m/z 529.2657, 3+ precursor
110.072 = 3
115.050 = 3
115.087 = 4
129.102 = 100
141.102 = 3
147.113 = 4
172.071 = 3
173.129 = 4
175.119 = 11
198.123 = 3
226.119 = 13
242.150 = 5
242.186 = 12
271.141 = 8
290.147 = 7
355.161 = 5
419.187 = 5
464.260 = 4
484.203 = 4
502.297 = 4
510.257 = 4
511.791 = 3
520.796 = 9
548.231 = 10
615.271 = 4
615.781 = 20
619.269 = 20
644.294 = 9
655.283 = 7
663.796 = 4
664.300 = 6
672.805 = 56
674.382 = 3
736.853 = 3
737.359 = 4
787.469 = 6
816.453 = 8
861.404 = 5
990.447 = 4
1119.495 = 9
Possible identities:
  LKPQEEK[GG]AEEDR, 99%
Formula: C65H108N20O26; Precursor mass error: +0.6 ppm; Intensity explained: 42%; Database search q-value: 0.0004; Precursor neutral mass: 1584.775 Da; Residues the ladder does not order: P3-Q4
Peak annotations: 175.119 -> y1, 290.147 -> y2, 419.187 -> y3, 548.231 -> y4, 619.269 -> y5, 861.404 -> y6, 990.447 -> y7, 1119.495 -> y8, 672.805 -> y10++, 736.853 -> y11++, 242.186 -> b2, 615.271 -> y9-H2O++, 663.796 -> y10-H2O++, 355.161 -> int PQE, 484.203 -> int PQEE, 664.300 -> y10-H2O++ iso1, 737.359 -> y11++ iso1

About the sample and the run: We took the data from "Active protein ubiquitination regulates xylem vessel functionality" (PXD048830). Sampled organism(s): Arabidopsis thaliana. The protease here was trypsin. The fragmentation method was HCD, and the measurements were made on Q Exactive Plus.